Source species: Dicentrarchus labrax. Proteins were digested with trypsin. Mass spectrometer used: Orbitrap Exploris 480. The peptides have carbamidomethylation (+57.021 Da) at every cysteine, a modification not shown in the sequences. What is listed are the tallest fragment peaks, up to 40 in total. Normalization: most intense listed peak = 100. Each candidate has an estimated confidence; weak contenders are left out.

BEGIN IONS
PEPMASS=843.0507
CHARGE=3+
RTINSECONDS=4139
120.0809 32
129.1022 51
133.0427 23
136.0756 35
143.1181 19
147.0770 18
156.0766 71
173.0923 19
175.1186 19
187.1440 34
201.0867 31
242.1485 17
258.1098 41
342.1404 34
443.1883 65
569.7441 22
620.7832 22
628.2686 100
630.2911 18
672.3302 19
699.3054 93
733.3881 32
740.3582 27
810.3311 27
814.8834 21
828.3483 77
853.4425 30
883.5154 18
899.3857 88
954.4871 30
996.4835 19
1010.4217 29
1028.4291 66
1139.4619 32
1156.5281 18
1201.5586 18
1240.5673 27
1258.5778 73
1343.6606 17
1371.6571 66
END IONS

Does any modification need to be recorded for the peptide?
No, there is none to report.

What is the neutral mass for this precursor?
2526.130 Da; that is (m/z − 1.00728) times 3.

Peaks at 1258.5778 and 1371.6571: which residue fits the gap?
The two peaks differ by 113.0793; this matches leucine or isoleucine (L/I), residue mass 113.0841.

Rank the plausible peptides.
1) SSSDILHLTCSGLQEAEAGQTGEH, near certain

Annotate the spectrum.
imm(C(cam)) 133.0427, a2 147.0770, y1 156.0766, internal-EA-CO 173.0923, internal-EA 201.0867, internal-LQ 242.1485, internal-QE 258.1098, y3 342.1404, y4 443.1883, y11-H2O²⁺ 569.7441, b12-H2O²⁺ 620.7832, y6 628.2686, y7 699.3054, b7 740.3582, y8-H2O 810.3311, b15²⁺ 814.8834, y8 828.3483, b8 853.4425, y9 899.3857, b9 954.4871, y10-H2O 1010.4217, y10 1028.4291, y11-NH3 1139.4619, b11 1201.5586, b12-H2O 1240.5673, b12 1258.5778, a13 1343.6606, b13 1371.6571